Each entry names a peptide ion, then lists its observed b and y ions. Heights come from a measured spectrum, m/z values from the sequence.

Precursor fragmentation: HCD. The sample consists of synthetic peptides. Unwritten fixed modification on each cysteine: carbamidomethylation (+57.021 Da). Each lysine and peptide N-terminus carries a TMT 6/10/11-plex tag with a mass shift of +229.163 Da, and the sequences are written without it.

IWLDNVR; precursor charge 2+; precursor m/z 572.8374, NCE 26
- 175.119; 34.0% (y1)
- 274.187; 4.0% (y2)
- 343.254; 37.0% (b1)
- 388.230; 94.0% (y3)
- 503.257; 6.0% (y4)
- 529.334; 11.0% (b2)
- 616.341; 8.0% (y5)
- 642.418; 13.0% (b3)
- 757.445; 100.0% (b4)
- 802.421; 51.0% (y6)
- 871.488; 34.0% (b5)
- 970.556; 22.0% (b6)

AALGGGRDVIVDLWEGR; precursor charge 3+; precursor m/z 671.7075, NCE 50
- 175.119; 74.0% (y1)
- 232.140; 100.0% (y2)
- 301.207; 66.0% (b1)
- 361.183; 15.0% (y3)
- 372.244; 88.0% (b2)
- 406.751; 10.0% (b7++)
- 464.264; 49.0% (b8++)
- 485.328; 47.0% (b3)
- 513.798; 16.0% (b9++)
- 542.350; 34.0% (b4)
- 547.262; 15.0% (y4)
- 570.340; 18.0% (b10++)
- 599.371; 26.0% (b5)
- 619.875; 5.0% (b11++)
- 656.393; 21.0% (b6)
- 660.346; 77.0% (y5)
- 677.388; 40.0% (b12++)
- 775.373; 15.0% (y6)
- 874.442; 15.0% (y7)
- 927.521; 4.0% (b8)
- 987.526; 10.0% (y8)
- 1026.589; 2.0% (b9)
- 1086.594; 9.0% (y9)
- 1201.621; 4.0% (y10)
- 1353.769; 6.0% (b12)

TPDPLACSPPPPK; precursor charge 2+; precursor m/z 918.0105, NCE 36
- 331.218; 33.0% (b1)
- 376.276; 19.0% (y1)
- 473.328; 19.0% (y2)
- 543.298; 100.0% (b3)
- 570.381; 67.0% (y3)
- 640.350; 7.0% (b4)
- 646.865; 2.0% (y10++)
- 667.434; 62.0% (y4)
- 752.905; 2.0% (y12++)
- 753.434; 14.0% (b5)
- 764.487; 71.0% (y5)
- 824.472; 14.0% (b6)
- 851.519; 9.0% (y6)
- 984.502; 10.0% (b7)
- 1011.549; 6.0% (y7)
- 1071.534; 17.0% (b8)
- 1082.587; 6.0% (y8)
- 1168.587; 2.0% (b9)
- 1265.640; 1.0% (b10)
- 1292.723; 13.0% (y10)
- 1504.803; 3.0% (y12)

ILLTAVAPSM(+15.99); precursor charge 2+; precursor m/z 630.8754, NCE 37
- 166.053; 36.0% (y1)
- 253.085; 57.0% (y2)
- 343.254; 24.0% (b1)
- 350.138; 100.0% (y3)
- 421.175; 14.0% (y4)
- 456.338; 34.0% (b2)
- 569.422; 33.0% (b3)
- 670.470; 40.0% (b4)
- 741.507; 76.0% (b5)
- 840.576; 50.0% (b6)
- 911.613; 23.0% (b7)

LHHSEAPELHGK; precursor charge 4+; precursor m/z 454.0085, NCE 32
- 240.660; 2.0% (b2++)
- 285.682; 52.0% (y3++)
- 309.190; 9.0% (b3++)
- 342.224; 18.0% (y4++)
- 343.254; 20.0% (b1)
- 352.706; 13.0% (b4++)
- 376.276; 26.0% (y1)
- 399.554; 9.0% (y9+++)
- 417.227; 15.0% (b5++)
- 433.297; 100.0% (y2)
- 445.240; 14.0% (y10+++)
- 452.746; 34.0% (b6++)
- 455.271; 27.0% (y6++)
- 460.912; 1.0% (b10+++)
- 480.313; 58.0% (b2)
- 490.790; 14.0% (y7++)
- 501.272; 7.0% (b7++)
- 555.311; 6.0% (y8++)
- 565.793; 38.0% (b8++)
- 570.356; 26.0% (y3)
- 598.827; 23.0% (y9++)
- 622.335; 7.0% (b9++)
- 667.357; 1.0% (y10++)
- 683.440; 3.0% (y4)
- 704.404; 2.0% (b4)
- 812.483; 3.0% (y5)
- 833.447; 5.0% (b5)
- 904.484; 9.0% (b6)
- 909.536; 4.0% (y6)

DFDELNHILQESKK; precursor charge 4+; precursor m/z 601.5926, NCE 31
- 376.276; 1.0% (y1)
- 410.786; 6.0% (y3++)
- 475.308; 8.0% (y4++)
- 480.969; 11.0% (y8+++)
- 518.984; 5.0% (y9+++)
- 539.337; 23.0% (y5++)
- 550.764; 41.0% (b7++)
- 556.678; 3.0% (y10+++)
- 595.879; 100.0% (y6++)
- 599.693; 6.0% (y11+++)
- 607.292; 25.0% (b3)
- 652.421; 36.0% (y7++)
- 663.848; 6.0% (b9++)
- 720.951; 8.0% (y8++)
- 727.878; 2.0% (b10++)
- 736.335; 10.0% (b4)
- 777.972; 4.0% (y9++)
- 792.399; 1.0% (b11++)
- 849.419; 7.0% (b5)
- 963.462; 28.0% (b6)
- 1100.521; 2.0% (b7)

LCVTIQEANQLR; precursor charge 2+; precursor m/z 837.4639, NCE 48
- 175.119; 94.0% (y1)
- 288.203; 17.0% (y2)
- 343.254; 90.0% (b1)
- 416.262; 10.0% (y3)
- 503.285; 100.0% (b2)
- 530.305; 7.0% (y4)
- 601.342; 24.0% (y5)
- 602.353; 49.0% (b3)
- 703.401; 64.0% (b4)
- 730.384; 5.0% (y6)
- 816.485; 16.0% (b5)
- 858.443; 4.0% (y7)
- 944.544; 9.0% (b6)
- 971.527; 3.0% (y8)
- 1072.575; 4.0% (y9)
- 1073.586; 6.0% (b7)
- 1171.643; 2.0% (y10)
- 1331.674; 2.0% (y11)

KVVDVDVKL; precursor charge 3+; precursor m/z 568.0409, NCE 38
- 294.218; 17.2% (b1++)
- 343.752; 24.1% (b2++)
- 393.286; 20.7% (b3++)
- 450.800; 100.0% (b4++)
- 489.360; 13.8% (y2)
- 500.334; 6.9% (b5++)
- 557.847; 62.1% (b6++)
- 558.347; 27.6% (y8++)
- 587.428; 3.4% (b1)
- 588.428; 24.1% (y3)
- 607.381; 6.9% (b7++)
- 703.455; 10.3% (y4)
- 802.524; 13.8% (y5)
- 917.551; 6.9% (y6)
- 1016.619; 3.4% (y7)
- 1114.687; 6.9% (b6)
- 1115.687; 6.9% (y8)

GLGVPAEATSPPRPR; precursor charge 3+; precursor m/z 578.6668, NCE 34
- 175.119; 8.0% (y1)
- 272.172; 10.0% (y2)
- 287.192; 3.0% (b1)
- 311.693; 26.0% (y5++)
- 355.209; 13.0% (y6++)
- 400.276; 4.0% (b2)
- 405.733; 10.0% (y7++)
- 441.251; 36.0% (y8++)
- 457.297; 15.0% (b3)
- 505.773; 3.0% (y9++)
- 525.326; 9.0% (y4)
- 556.366; 100.0% (b4)
- 589.817; 26.0% (y11++)
- 622.378; 31.0% (y5)
- 639.352; 2.0% (y12++)
- 667.862; 5.0% (y13++)
- 709.410; 12.0% (y6)
- 724.456; 17.0% (b6)
- 731.914; 6.0% (b13++)
- 780.441; 5.0% (b14++)
- 810.458; 9.0% (y7)
- 853.498; 17.0% (b7)
- 881.495; 5.0% (y8)
- 924.535; 6.0% (b8)
- 1010.538; 2.0% (y9)
- 1025.583; 2.0% (b9)
- 1112.615; 3.0% (b10)
- 1178.628; 3.0% (y11)

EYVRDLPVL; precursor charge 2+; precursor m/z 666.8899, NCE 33
- 132.102; 3.0% (y1)
- 231.170; 4.0% (y2)
- 328.223; 30.0% (y3)
- 359.213; 18.0% (b1)
- 389.226; 8.0% (b4++)
- 441.307; 9.0% (y4)
- 446.740; 100.0% (b5++)
- 503.282; 25.0% (b6++)
- 522.276; 7.0% (b2)
- 551.808; 29.0% (b7++)
- 601.343; 51.0% (b8++)
- 621.345; 8.0% (b3)
- 712.435; 2.0% (y6)
- 777.446; 1.0% (b4)
- 811.504; 3.0% (y7)
- 892.473; 8.0% (b5)
- 974.567; 9.0% (y8)
- 1005.557; 5.0% (b6)
- 1201.678; 1.0% (b8)

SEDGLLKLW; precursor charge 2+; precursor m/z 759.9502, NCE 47
- 205.097; 2.0% (y1)
- 317.202; 22.0% (b1)
- 446.245; 22.0% (b2)
- 561.272; 100.0% (b3)
- 601.363; 8.0% (b7++)
- 618.293; 84.0% (b4)
- 657.905; 1.0% (b8++)
- 675.439; 12.0% (y3)
- 731.377; 75.0% (b5)
- 788.523; 8.0% (y4)
- 844.461; 30.0% (b6)
- 958.629; 6.0% (y6)
- 1073.656; 1.0% (y7)